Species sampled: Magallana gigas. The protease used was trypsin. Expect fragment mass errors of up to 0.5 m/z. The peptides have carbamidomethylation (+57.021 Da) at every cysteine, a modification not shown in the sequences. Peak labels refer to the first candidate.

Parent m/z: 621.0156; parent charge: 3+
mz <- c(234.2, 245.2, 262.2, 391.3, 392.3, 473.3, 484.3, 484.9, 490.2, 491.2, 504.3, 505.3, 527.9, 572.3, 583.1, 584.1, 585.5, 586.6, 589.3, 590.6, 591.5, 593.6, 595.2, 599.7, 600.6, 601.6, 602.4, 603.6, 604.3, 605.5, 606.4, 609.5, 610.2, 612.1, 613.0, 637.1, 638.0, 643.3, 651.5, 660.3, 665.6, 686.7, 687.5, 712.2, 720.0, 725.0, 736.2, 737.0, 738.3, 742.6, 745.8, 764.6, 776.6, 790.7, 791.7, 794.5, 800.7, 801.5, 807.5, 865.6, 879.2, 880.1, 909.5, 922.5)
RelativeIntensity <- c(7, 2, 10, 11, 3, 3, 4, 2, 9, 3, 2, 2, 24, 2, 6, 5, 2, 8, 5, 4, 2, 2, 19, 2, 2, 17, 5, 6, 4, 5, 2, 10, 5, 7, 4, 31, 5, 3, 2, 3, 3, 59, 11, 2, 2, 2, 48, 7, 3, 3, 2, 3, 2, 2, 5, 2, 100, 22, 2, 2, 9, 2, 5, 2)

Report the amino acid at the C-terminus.
Lysine (K).

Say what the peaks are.
527.9 -> y10 2+, 601.6 -> y11 2+ +F, 637.1 -> y12 2+ +A, 686.7 -> y13 2+ +V, 736.2 -> y14 2+ +V, 800.7 -> y15 2+ +E, 262.2 -> b2 +NF, 391.3 -> b3 +E, 490.2 -> b4 +V, 589.3 -> b5 +V, 660.3 -> b6 +A, 807.5 -> b7 +F, 234.2 -> a2, 392.3 -> b3 13C, 491.2 -> b4 13C

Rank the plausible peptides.
NFEVVAFSGGLRPLNIK 99%

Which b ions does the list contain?
b2, b3, b4, b5, b6 and b7.